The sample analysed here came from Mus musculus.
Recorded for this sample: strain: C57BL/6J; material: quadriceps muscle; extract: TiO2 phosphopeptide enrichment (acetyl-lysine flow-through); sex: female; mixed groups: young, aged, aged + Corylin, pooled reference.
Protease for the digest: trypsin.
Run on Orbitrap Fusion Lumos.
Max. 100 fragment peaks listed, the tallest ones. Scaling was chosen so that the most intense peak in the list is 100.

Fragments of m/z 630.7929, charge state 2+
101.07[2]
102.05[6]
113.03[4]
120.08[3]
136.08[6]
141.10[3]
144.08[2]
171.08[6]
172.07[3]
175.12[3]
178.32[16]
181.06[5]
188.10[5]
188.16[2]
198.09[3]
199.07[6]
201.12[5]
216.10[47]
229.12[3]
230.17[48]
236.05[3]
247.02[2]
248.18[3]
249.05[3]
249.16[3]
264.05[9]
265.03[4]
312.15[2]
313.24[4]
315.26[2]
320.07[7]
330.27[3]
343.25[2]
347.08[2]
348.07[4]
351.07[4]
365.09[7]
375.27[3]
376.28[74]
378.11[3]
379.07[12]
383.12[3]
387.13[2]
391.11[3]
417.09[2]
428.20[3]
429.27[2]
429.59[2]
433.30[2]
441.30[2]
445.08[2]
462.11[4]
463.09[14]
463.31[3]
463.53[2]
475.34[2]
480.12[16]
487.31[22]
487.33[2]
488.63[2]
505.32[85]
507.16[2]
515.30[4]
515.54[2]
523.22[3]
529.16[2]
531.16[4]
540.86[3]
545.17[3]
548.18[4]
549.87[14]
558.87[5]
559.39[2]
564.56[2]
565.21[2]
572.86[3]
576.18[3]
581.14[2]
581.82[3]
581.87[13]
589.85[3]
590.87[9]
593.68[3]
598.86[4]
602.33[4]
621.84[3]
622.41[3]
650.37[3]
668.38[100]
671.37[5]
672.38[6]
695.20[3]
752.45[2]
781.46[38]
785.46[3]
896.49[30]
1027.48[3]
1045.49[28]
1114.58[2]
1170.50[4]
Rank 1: TNC(+45.99)DLYEK(+229.16) (99%)
Theoretical neutral mass: 1259.5729 Da; Cleavages seen: 6 of 7; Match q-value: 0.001; Observed mass: 1259.571 Da; Order not shown by the fragments: T1-N2
Ion assignments: 668.38 -> y3, 505.32 -> y2, 376.28 -> y1, 230.17 -> intact tag, 216.10 -> b2, 781.46 -> y4, 896.49 -> y5, 1045.49 -> y6, 487.31 -> y2-18, 480.12 -> b4, 463.09 -> b4-17, 379.07 -> internal-NC(+45.99)D, 264.05 -> internal-NC(+45.99), 365.09 -> b3, 136.08 -> immonium Y, 199.07 -> b2-17, 102.05 -> immonium E, 201.12 -> internal-DL-28, 188.10 -> a2, 348.07 -> b3-17, 265.03 -> internal-C(+45.99)D, 462.11 -> b4-18, 378.11 -> internal-C(+45.99)DL, 198.09 -> b2-18, 576.18 -> b5-17, 236.05 -> internal-NC(+45.99)-28, 229.12 -> internal-DL, 1027.48 -> y6-18, 650.37 -> y3-18, 347.08 -> b3-18